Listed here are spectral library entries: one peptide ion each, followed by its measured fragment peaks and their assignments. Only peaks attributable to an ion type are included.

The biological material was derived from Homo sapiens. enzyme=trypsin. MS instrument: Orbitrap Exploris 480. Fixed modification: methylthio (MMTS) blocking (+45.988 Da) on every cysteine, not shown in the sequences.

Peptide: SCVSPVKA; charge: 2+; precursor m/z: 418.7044
> (209.041, 100) <a2>
> (218.150, 99) <y2>
> (237.037, 95) <b2>
> (414.269, 65) <y4>
> (501.305, 89) <y5>
Chance of being right: 98%

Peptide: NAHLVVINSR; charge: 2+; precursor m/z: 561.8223
> (110.071, 42) <immonium H>
> (158.092, 8) <a2>
> (169.062, 1) <b2-NH3>
> (175.119, 5) <y1>
> (181.108, 1) <internal-AH-CO>
> (186.088, 1) <b2>
> (209.103, 5) <internal-AH>
> (223.155, 13) <internal-HL-CO>
> (245.125, 2) <y2-NH3>
> (251.151, 16) <internal-HL>
> (262.152, 2) <y2>
> (305.134, 18) <b3-H2O>
> (312.228, 2) <internal-LVV>
> (323.146, 38) <b3>
> (350.220, 3) <internal-HLV>
> (359.165, 3) <y3-NH3>
> (376.195, 4) <y3>
> (408.236, 4) <a4>
> (436.230, 13) <b4>
> (469.283, 47) <y8 2+>
> (489.278, 12) <y4>
> (504.801, 4) <y9 2+>
> (535.298, 8) <b5>
> (553.310, 7) <parent-NH3 2+>
> (588.347, 38) <y5>
> (687.415, 100) <y6>
> (800.499, 97) <y7>
> (937.555, 15) <y8>
Chance of being right: 99%